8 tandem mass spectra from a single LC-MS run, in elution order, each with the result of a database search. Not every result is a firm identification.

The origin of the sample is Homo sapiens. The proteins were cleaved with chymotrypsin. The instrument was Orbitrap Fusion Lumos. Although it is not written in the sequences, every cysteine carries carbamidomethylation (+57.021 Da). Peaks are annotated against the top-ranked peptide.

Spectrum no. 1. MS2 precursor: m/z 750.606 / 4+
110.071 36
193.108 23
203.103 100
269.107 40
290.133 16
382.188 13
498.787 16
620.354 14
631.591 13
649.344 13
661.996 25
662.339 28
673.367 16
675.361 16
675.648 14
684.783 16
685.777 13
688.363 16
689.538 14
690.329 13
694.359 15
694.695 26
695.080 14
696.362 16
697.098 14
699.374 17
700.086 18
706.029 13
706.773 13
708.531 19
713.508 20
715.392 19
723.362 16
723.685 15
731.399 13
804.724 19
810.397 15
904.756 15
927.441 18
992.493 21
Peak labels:
- y2, 203.10
- y3, 290.13
- b2, 269.11
- b3, 382.19
- b6, 731.40
- b8++, 498.79
- b18++, 992.49
- b18+++, 662.00
- b19+++, 694.36
- b20+++, 723.36
- H immonium, 110.07
- b19+++ isotope, 694.70
Assignment: HMIVIHHKGGQAHHGTQNPSQDQGNSPS
Chance of being right: 90%
Other candidates: n/a
Bonds covered: 9 of 27
Protein's organism: Homo sapiens
Measured neutral mass: 2998.395 Da
Specificity: one end was not made by the enzyme

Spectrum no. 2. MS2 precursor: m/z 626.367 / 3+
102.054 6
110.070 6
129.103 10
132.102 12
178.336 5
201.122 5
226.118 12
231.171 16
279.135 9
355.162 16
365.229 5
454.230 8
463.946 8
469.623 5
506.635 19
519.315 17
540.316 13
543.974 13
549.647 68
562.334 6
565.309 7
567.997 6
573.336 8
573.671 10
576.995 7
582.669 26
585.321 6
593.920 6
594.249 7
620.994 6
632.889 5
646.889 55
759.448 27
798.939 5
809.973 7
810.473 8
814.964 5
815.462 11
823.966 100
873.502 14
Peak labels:
- y1, 132.10
- y2, 231.17
- y5, 585.32
- b4, 519.32
- b6++, 365.23
- b11++, 646.89
- b13++, 759.45
- b14++, 823.97
- b15++, 873.50
- b14-H2O++, 814.96
- b14-NH3++, 815.46
- internal PQ, 226.12
- internal PQE, 355.16
- internal PQEV, 454.23
- E immonium, 102.05
- H immonium, 110.07
Assignment: RPKHPIKHQGLPQEVL
Chance of being right: 90%
Other candidates: n/a
Bonds covered: 6 of 15
Protein's organism: Bos taurus
Measured neutral mass: 1876.079 Da
Specificity: one end was not made by the enzyme

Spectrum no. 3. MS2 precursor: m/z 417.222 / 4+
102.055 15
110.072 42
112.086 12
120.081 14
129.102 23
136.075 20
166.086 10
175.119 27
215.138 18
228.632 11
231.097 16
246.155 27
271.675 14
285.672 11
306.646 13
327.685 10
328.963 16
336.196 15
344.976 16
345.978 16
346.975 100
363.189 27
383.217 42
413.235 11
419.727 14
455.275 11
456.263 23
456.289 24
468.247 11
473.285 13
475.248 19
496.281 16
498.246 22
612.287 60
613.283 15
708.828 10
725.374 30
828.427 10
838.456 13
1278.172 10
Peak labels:
- y1, 175.12
- y2, 246.16
- y3, 383.22
- y4, 498.25
- y5, 612.29
- y5++, 306.65
- y6, 725.37
- y6++, 363.19
- y7, 838.46
- y7++, 419.73
- b4, 473.29
- b5++, 285.67
- b7, 828.43
- y8-H2O++, 475.25
- b4-H2O, 455.28
- b4-NH3, 456.26
- b4-NH3++, 228.63
- E immonium, 102.06
- H immonium, 110.07
- R-NH3 immonium, 112.09
Assignment: KRTSPEELLNDHAR
Chance of being right: 99%
Other candidates: n/a
Bonds covered: 9 of 13
Measured neutral mass: 1664.859 Da
Specificity: one end was not made by the enzyme

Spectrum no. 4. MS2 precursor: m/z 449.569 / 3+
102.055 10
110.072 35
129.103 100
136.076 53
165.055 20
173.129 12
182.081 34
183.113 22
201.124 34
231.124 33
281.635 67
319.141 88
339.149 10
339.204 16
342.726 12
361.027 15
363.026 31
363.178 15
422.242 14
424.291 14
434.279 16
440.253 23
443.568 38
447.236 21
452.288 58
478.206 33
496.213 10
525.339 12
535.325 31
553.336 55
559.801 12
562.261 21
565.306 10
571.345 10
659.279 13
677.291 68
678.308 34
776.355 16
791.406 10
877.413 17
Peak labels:
- y1, 182.08
- y2, 319.14
- y3, 447.24
- y4, 562.26
- y4++, 281.64
- y5, 677.29
- y5++, 339.15
- y6, 776.36
- y7, 877.41
- y9++, 559.80
- b5, 571.35
- y5-H2O, 659.28
- b3-H2O, 339.20
- b4-H2O, 452.29
- b5-H2O, 553.34
- a1, 102.06
- a2, 201.12
- p-H2O+++, 443.57
- internal DDKH, 496.21
- H immonium, 110.07
- Y immonium, 136.08
Assignment: EVKITVDDKHY
Chance of being right: 99%
Other candidates: n/a
Bonds covered: 8 of 10
Protein's organism: Bos taurus
Measured neutral mass: 1345.685 Da
Specificity: one end was not made by the enzyme

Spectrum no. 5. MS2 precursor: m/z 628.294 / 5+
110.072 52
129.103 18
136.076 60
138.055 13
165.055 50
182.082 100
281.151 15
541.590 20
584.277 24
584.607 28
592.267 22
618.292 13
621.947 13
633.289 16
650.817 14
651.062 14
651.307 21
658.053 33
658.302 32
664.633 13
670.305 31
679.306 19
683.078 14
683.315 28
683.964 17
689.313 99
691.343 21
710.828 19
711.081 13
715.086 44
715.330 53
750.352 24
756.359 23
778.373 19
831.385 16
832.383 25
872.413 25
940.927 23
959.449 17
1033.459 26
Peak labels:
- y1, 182.08
- y2, 281.15
- y7, 872.41
- y8, 959.45
- b11++, 650.82
- b14+++, 541.59
- b15+++, 584.61
- b16++, 940.93
- b17+++, 670.31
- b18++, 1033.46
- b18+++, 689.31
- b22+++, 831.39
- b12-NH3++, 710.83
- internal PEHVEV, 691.34
- H immonium, 110.07
- Y immonium, 136.08
Assignment: RQQLHGQEQ[+0.9840]GHHGQEEQGLSPEHVEVY
Chance of being right: 25%
Other candidates: RQ[+0.9840]QLHGQEQGHHGQEEQGLSPEHVEVY, 20%; RQQLHGQ[+0.9840]EQGHHGQEEQGLSPEHVEVY, 20%; RQQ[+0.9840]LHGQEQGHHGQEEQGLSPEHVEVY, 20%; another sequence or form, 15%
Same sequence; the site is what is uncertain.
Measured neutral mass: 3136.434 Da

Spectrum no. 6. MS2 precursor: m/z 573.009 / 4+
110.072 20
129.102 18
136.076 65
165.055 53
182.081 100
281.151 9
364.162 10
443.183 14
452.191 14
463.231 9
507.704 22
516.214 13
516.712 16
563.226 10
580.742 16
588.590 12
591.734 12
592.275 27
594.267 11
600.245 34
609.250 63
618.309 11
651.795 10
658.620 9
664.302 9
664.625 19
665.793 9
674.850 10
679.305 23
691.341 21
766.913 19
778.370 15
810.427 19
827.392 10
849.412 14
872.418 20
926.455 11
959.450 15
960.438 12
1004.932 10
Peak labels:
- y1, 182.08
- y2, 281.15
- y7, 872.42
- y8, 959.45
- b4, 452.19
- b9++, 516.71
- b10++, 580.74
- b11++, 609.25
- b12++, 665.79
- b16+++, 594.27
- b8-H2O++, 443.18
- b9-H2O++, 507.70
- b11-H2O++, 600.25
- internal PEH, 364.16
- internal PEHV, 463.23
- internal PEHVE, 592.28
- internal PEHVEV, 691.34
- H immonium, 110.07
- Y immonium, 136.08
Assignment: EQGHHGQEEQGLSPEHVEVY
Chance of being right: 90%
Other candidates: n/a
Bonds covered: 9 of 19
Protein's organism: Homo sapiens
Measured neutral mass: 2288.007 Da
Specificity: one end was not made by the enzyme

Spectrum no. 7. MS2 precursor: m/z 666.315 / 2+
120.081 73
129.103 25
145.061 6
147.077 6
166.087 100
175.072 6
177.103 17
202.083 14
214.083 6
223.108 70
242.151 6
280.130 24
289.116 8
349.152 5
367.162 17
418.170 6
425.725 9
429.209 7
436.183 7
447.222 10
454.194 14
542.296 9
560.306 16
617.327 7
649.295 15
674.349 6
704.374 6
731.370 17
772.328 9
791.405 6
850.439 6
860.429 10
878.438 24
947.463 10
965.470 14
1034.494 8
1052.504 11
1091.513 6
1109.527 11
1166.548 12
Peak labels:
- y1, 166.09
- y2, 223.11
- y3, 280.13
- y4, 367.16
- y5, 454.19
- y9, 772.33
- b2, 175.07
- b5, 447.22
- b6, 560.31
- b7, 617.33
- b8, 674.35
- b9, 731.37
- b10, 878.44
- b11, 965.47
- b12, 1052.50
- b13, 1109.53
- b14, 1166.55
- y4-H2O, 349.15
- y5-H2O, 436.18
- b5-H2O, 429.21
- b6-H2O, 542.30
- b10-H2O, 860.43
- b11-H2O, 947.46
- b12-H2O, 1034.49
- b13-H2O, 1091.51
- a2, 147.08
- a10, 850.44
- internal GS, 145.06
- internal SGG, 202.08
- internal SSGG, 289.12
- F immonium, 120.08
Assignment: SSKGSLGGGFSSGGF
Chance of being right: 99%
Other candidates: n/a
Bonds covered: 11 of 14
Protein's organism: Homo sapiens
Measured neutral mass: 1330.615 Da
Specificity: one end was not made by the enzyme

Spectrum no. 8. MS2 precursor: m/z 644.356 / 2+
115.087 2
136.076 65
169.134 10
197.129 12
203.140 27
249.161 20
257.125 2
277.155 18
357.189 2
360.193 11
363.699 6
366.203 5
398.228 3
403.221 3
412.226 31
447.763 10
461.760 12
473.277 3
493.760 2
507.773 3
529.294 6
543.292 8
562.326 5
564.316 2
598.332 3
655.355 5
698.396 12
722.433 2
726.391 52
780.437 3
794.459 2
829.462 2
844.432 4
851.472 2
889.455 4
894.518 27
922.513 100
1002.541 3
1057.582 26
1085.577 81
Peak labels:
- y2, 203.14
- y3, 366.20
- y5, 562.33
- b3, 357.19
- b6, 598.33
- b7, 655.36
- b8, 726.39
- b8++, 363.70
- b9++, 412.23
- b10, 922.51
- b10++, 461.76
- b11, 1085.58
- b11++, 543.29
- b9-H2O++, 403.22
- a8, 698.40
- a10, 894.52
- a11, 1057.58
- internal PV-CO, 169.13
- internal PV, 197.13
- internal YL-CO, 249.16
- internal GAGA, 257.13
- internal YL, 277.16
- internal PVY, 360.19
- internal PVYL, 473.28
- Y immonium, 136.08
Assignment: AERIGAGAPVYLA
Chance of being right: 99%
Other candidates: n/a
Bonds covered: 7 of 12
Protein's organism: Homo sapiens
Measured neutral mass: 1286.697 Da
Specificity: one end was not made by the enzyme